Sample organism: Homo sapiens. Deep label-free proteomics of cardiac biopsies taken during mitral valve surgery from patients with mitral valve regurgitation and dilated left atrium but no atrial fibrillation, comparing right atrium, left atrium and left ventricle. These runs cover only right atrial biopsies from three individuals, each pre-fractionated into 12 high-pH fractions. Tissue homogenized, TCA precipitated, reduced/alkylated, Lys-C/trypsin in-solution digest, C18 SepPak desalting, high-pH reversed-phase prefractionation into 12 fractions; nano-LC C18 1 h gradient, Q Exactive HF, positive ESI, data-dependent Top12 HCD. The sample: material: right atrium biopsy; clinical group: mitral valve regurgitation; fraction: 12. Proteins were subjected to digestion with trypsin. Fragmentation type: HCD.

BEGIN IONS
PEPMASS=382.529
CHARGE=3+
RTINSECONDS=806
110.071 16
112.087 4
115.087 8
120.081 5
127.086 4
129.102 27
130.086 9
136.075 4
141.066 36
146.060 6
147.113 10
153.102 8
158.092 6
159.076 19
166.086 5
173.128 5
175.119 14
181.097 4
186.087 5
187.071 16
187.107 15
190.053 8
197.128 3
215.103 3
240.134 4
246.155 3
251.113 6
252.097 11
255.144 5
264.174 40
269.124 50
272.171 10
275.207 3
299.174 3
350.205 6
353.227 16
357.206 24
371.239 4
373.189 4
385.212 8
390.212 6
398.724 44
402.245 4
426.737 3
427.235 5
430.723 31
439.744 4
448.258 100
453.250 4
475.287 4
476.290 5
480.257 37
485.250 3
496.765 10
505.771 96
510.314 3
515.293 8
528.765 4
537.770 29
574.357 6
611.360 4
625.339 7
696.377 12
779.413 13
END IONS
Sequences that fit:
1. ADVM(ox)ADRVPR (very strong)
Chemical formula: C46H80N16O16S; Calculated mass: 1144.5659 Da; Share of listed intensity explained: 59%; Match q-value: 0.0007; From protein: NAD-dependent protein deacetylase sirtuin-3, mitochondrial (SIRT3, Q9NTG7); Residues the ladder does not order: A5-D6
Interpreted peaks:
y1 +R 175.119
y2 +P 272.171
y3 +V 371.239
y4(2+) +R 264.174
y6(2+) +AD 357.206
y7(2+) +M(ox) 430.723
y8(2+) +V 480.257
y9(2+) +D 537.770
b2 +AD 187.071
y1-NH3 158.092
y2-NH3 255.144
y3-H2O 353.227
y4-NH3 510.314
y5-NH3 625.339
y6-NH3 696.377
y7-CH4SO(2+) 398.724
y8-CH4SO(2+) 448.258
y9-CH4SO(2+) 505.771
y9-H2O(2+) 528.765
a2 159.076
imm(R-NH3) 112.087